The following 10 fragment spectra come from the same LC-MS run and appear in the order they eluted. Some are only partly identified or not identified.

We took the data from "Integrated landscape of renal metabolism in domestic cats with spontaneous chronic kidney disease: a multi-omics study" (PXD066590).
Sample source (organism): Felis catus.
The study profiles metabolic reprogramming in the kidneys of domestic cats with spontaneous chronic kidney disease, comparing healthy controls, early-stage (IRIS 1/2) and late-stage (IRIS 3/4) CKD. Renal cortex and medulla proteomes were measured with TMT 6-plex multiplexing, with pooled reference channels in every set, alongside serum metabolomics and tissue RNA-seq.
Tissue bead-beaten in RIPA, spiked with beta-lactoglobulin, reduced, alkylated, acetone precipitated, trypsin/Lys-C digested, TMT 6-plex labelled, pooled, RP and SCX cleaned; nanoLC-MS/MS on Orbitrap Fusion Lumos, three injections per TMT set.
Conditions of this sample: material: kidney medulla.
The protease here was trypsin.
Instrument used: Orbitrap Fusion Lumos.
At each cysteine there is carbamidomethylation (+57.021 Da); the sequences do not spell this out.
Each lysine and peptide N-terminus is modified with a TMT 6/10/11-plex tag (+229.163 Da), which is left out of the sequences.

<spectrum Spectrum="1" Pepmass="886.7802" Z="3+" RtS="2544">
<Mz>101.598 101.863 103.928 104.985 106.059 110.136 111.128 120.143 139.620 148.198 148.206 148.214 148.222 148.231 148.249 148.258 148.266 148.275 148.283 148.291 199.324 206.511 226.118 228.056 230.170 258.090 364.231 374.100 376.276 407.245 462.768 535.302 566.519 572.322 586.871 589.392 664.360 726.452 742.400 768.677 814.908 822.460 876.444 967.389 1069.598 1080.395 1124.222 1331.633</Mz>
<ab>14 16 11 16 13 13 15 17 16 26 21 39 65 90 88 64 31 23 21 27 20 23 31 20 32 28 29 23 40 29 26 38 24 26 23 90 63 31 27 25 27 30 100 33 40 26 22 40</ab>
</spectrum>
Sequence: FLVHSQQPCPQETPDCQK via the M+1 peak
Match confidence: 0.90
Fragment annotation:
230.170 cleaved tag
376.276 y1
407.245 b5(2+)
535.302 b7(2+)
589.392 b3
664.360 y3
726.452 b4
876.444 y5
1069.598 b7
1331.633 y9

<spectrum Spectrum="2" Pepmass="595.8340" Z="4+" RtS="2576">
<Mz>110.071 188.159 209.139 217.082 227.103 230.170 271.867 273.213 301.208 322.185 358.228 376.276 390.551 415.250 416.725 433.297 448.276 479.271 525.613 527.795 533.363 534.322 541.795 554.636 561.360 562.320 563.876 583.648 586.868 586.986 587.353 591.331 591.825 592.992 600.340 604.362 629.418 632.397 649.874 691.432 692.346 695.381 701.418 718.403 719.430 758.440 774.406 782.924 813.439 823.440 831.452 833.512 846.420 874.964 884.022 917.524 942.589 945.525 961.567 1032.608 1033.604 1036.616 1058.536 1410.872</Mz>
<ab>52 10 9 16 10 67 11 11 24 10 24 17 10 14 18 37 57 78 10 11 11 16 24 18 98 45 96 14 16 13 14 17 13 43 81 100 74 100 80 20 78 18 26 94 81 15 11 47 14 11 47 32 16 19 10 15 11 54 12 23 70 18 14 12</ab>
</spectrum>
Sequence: AFLASPEHVNRPIN[Deamidated]GNGK
Match confidence: 0.55
Runners-up: AFLASPEHVN[Deamidated]RPINGNGK (prob. 0.40)
Fragment annotation, assuming the first:
110.071 imm. H
227.103 int PE
230.170 cleaved tag
273.213 a1
301.208 b1
376.276 y1
433.297 y2
448.276 b2
479.271 y11(3+)
533.363 a3
541.795 b8(2+)
554.636 y13(3+)
561.360 b3
583.648 y14(3+)
591.331 b9(2+)
591.825 y9-17(2+)
592.992 b14(3+)
600.340 y9(2+)
604.362 y4
632.397 b4
649.874 y10(2+)
691.432 a5
701.418 b5-18
718.403 y11(2+)
719.430 b5
774.406 y12-17(2+)
782.924 y12(2+)
831.452 y13(2+)
874.964 y14(2+)
917.524 a7
945.525 b7

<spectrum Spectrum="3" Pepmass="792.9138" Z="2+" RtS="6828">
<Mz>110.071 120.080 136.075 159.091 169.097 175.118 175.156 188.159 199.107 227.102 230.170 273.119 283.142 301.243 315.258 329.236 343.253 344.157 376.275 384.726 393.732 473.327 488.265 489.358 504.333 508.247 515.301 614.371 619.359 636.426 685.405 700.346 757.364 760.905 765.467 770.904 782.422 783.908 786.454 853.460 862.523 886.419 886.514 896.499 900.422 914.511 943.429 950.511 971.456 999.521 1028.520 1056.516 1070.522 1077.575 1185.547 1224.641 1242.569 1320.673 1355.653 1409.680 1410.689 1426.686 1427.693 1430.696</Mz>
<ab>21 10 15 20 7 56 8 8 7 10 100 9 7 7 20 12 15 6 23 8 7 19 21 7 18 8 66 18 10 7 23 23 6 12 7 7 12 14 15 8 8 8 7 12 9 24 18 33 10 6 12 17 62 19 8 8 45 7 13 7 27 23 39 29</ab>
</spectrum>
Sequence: IGDVATQYFADR
Match confidence: 0.99
Fragment annotation:
120.080 imm. F
136.075 imm. Y
175.118 y1
230.170 cleaved tag
273.119 y2-17
315.258 a1
343.253 b1
344.157 y3-17
508.247 y4
515.301 b3
614.371 b4
685.405 b5
783.908 precursor-18(2+)
786.454 b6
886.514 a7
896.499 b7-18
900.422 y7
914.511 b7
971.456 y8
1070.522 y9
1077.575 b8
1185.547 y10
1224.641 b9
1242.569 y11

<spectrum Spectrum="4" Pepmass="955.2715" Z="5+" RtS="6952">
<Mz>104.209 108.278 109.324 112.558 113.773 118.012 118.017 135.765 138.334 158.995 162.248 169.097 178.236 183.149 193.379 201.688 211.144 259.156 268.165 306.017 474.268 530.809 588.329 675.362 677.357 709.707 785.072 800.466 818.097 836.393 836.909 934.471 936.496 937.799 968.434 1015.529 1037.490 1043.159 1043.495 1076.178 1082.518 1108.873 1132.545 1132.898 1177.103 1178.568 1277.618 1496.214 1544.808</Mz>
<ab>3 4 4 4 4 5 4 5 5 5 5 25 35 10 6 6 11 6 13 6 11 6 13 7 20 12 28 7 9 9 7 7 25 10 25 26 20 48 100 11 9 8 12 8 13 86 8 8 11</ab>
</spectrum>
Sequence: RSDGKPEQATVEDTGPPEVNEDDSDVPAVVPLSEYDAVER via the M+2 peak
Match confidence: 0.85
Runners-up: something else (prob. 0.15)
Fragment annotation:
169.097 int PA
183.149 int PL-28
211.144 int PL
268.165 int VPA
474.268 y4
588.329 b3
677.357 b15(3+)
709.707 b16(3+)
785.072 b18(3+)
818.097 b19(3+)
936.496 b13(2+)
968.434 y8
1015.529 b15(2+)
1043.159 b25(3+)
1043.495 b25(3+) isotope
1076.178 b26(3+)
1177.103 b18(2+)
1178.568 y10
1544.808 y14

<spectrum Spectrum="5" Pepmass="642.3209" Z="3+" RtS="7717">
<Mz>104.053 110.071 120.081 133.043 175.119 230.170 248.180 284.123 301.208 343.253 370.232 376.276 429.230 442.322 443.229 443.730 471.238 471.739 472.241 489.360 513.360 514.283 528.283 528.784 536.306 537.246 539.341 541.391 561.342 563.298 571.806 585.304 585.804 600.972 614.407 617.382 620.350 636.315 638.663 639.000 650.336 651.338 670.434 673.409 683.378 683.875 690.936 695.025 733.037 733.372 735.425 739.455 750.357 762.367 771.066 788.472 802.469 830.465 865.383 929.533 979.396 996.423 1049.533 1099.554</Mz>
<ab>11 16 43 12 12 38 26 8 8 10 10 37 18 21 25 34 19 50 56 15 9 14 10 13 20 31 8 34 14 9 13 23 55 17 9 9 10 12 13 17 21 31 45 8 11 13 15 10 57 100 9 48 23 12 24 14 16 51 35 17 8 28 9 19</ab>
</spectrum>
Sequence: LVVECVMN[Deamidated]NVTCTR
Match confidence: 0.90
Runners-up: LVVECVMNN[Deamidated]VTCTR (prob. 0.10)
Fragment annotation, assuming the first:
104.053 imm. M
133.043 imm. C(cam)
175.119 y1
230.170 cleaved tag
343.253 b1
442.322 b2
537.246 y4
541.391 b3
636.315 y5
670.434 b4
750.357 y6
802.469 a5
830.465 b5
865.383 y7
929.533 b6
979.396 y8-17
996.423 y8

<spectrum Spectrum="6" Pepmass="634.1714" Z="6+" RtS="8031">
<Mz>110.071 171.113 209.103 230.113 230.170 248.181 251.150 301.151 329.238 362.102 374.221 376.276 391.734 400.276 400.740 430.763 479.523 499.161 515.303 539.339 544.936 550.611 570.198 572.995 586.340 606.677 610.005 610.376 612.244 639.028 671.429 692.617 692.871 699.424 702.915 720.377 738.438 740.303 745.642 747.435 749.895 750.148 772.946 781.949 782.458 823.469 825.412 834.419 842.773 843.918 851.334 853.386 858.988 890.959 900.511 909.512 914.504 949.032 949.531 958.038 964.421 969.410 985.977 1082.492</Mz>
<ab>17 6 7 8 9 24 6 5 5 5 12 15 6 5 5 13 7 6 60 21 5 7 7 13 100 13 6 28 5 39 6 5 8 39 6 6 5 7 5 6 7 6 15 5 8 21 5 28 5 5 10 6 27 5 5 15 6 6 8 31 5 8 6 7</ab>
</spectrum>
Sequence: VADALTQAVAHMDDLPTAM[Oxidation]SALSDLHAYKLR via the M+1 peak
Match confidence: 0.55
Runners-up: something else (prob. 0.45)
Fragment annotation:
110.071 imm. H
230.170 cleaved tag
301.151 int TQA
329.238 b1
362.102 int MDD
400.276 b2
499.161 int HMDD
515.303 b3
586.340 b4
671.429 a5
699.424 b5
782.458 b6-18
825.412 b14-18(2+)
834.419 b14(2+)
890.959 b15(2+)

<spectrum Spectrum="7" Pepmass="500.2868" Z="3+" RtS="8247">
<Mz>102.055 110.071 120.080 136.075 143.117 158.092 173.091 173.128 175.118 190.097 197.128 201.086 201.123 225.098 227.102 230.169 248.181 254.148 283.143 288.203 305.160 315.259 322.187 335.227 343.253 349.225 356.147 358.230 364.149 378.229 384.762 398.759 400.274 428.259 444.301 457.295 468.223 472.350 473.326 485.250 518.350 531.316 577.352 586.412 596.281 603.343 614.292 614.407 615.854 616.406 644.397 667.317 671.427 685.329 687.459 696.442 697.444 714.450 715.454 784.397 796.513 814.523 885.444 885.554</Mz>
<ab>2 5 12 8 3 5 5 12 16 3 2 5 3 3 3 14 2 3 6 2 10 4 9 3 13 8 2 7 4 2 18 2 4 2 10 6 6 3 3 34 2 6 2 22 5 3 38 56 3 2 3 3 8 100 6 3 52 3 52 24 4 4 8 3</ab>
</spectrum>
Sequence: LTGLTVAEYFR
Match confidence: 0.99
Fragment annotation:
102.055 imm. E
120.080 imm. F
136.075 imm. Y
158.092 y1-17
173.091 int AE-28
173.128 int TV-28
175.118 y1
201.086 int AE
201.123 int TV
230.169 cleaved tag
305.160 y2-17
315.259 a1
322.187 y2
343.253 b1
364.149 int AEY
444.301 b2
468.223 y3-17
473.326 a3
485.250 y3
586.412 a4
596.281 y4-18
614.292 y4
614.407 b4
667.317 y5-18
685.329 y5
687.459 a5
697.444 b5-18
715.454 b5
784.397 y6
796.513 b6-18
814.523 b6
885.444 y7
885.554 b7

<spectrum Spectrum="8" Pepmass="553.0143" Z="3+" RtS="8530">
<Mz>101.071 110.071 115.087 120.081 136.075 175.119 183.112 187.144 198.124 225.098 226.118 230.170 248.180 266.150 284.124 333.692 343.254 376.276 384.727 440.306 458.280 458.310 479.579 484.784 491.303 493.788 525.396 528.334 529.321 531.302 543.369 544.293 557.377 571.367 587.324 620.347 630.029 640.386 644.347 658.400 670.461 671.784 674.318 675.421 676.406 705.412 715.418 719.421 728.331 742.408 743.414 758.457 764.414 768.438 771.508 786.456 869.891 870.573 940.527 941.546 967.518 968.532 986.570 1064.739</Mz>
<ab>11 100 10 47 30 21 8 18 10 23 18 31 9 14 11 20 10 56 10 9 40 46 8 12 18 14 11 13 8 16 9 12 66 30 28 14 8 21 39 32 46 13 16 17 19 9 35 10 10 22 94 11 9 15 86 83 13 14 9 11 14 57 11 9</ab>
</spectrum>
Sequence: VEISQVTIVGIIR via the M+1 peak
Match confidence: 0.99
Fragment annotation:
101.071 imm. Q
175.119 y1
230.170 cleaved tag
458.280 b2
458.310 y4
491.303 y9-17(2+)
543.369 a3
557.377 y5
571.367 b3
640.386 b4-18
658.400 b4
670.461 y6
758.457 a5
768.438 b5-18
771.508 y7
786.456 b5
870.573 y8
986.570 b7

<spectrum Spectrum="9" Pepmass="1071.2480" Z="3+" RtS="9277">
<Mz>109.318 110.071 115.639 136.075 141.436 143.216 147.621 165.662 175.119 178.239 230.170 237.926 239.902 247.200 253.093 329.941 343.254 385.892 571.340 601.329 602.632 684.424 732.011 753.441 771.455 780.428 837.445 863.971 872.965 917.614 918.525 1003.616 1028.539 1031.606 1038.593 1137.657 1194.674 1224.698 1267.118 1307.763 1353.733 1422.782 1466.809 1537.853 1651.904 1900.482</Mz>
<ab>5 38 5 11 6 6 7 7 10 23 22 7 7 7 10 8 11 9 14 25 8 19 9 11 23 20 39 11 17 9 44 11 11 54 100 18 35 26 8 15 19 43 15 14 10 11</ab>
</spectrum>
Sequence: LNNLSFLYLDHNALESVPLNLPESLR via the M+1 peak
Match confidence: 0.99
Fragment annotation:
110.071 imm. H
136.075 imm. Y
175.119 y1
230.170 cleaved tag
253.093 int DH
343.254 b1
571.340 b3
601.329 y5
684.424 b4
753.441 b5-18
771.455 b5
780.428 b11(2+)
837.445 b12(2+)
872.965 b13(2+)
918.525 b6
1003.616 a7
1028.539 b16-18(2+)
1031.606 b7
1038.593 y9
1137.657 y10
1194.674 b8
1224.698 y11
1307.763 b9
1353.733 y12
1422.782 b10
1466.809 y13
1537.853 y14
1651.904 y15

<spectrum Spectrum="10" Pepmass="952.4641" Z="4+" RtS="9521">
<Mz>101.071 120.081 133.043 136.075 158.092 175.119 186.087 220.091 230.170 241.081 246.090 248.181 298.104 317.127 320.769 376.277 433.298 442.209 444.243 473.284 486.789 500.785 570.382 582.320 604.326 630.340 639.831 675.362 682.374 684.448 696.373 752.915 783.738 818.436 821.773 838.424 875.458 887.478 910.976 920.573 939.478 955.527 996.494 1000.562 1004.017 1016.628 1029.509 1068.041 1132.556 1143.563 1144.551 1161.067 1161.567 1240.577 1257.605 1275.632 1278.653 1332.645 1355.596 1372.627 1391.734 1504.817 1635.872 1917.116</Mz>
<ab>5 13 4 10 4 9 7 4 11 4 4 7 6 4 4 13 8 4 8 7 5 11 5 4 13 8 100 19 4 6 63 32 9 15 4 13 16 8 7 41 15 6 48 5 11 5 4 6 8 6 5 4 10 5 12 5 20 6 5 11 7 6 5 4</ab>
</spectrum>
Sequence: REDSVALYDIIMNAGQEEGIDNFGTYAMNALR via the M+1 peak
Match confidence: 0.99
Fragment annotation:
101.071 imm. Q
120.081 imm. F
136.075 imm. Y
158.092 y1-17
175.119 y1
186.087 int NA
230.170 cleaved tag
246.090 int MN
317.127 int MNA
444.243 b6(2+)
473.284 y4
500.785 b7(2+)
582.320 b8(2+)
604.326 y5
630.340 b3
639.831 b9(2+)
675.362 y6
696.373 b10(2+)
752.915 b11(2+)
818.436 b12(2+)
838.424 y7
875.458 b13(2+)
887.478 b6
910.976 b14(2+)
939.478 y8
996.494 y9
1000.562 b7
1068.041 b17(2+)
1132.556 b18(2+)
1143.563 y10
1161.067 b19(2+)
1161.567 b19(2+) isotope
1240.577 y11-17
1257.605 y11
1278.653 b9
1355.596 y12-17
1372.627 y12
1391.734 b10
1504.817 b11
1635.872 b12